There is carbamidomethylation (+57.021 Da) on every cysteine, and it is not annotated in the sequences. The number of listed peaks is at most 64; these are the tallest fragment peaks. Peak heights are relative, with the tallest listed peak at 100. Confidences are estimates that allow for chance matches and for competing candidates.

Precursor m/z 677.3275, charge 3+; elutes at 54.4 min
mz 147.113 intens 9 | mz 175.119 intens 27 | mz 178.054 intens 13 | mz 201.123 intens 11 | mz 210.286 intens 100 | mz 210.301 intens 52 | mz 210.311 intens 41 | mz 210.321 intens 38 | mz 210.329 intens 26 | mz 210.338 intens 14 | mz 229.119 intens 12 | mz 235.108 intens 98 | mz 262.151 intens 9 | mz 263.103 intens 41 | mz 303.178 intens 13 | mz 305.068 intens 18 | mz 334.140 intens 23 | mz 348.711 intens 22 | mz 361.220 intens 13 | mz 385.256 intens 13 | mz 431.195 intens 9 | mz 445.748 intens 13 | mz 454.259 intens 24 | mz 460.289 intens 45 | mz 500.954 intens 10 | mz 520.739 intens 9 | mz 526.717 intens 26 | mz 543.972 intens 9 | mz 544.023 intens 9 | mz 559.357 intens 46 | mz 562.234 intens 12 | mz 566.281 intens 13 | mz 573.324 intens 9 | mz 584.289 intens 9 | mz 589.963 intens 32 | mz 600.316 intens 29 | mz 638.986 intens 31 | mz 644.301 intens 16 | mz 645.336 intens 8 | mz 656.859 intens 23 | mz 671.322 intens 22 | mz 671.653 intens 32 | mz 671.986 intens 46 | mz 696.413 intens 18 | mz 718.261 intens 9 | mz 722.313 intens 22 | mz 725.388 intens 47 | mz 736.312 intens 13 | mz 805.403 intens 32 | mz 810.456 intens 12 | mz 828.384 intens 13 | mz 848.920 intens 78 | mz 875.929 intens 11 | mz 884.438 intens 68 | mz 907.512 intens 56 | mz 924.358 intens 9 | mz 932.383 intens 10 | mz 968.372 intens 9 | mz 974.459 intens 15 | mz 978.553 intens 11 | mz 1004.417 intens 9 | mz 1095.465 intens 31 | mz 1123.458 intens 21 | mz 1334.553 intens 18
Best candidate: unknown

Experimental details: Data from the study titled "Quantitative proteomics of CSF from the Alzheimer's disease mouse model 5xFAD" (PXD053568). Sample from Mus musculus. Experimental condition: material: cerebrospinal fluid. Digestion of the proteins employed trypsin. Data were collected with HCD fragmentation on Q Exactive HF.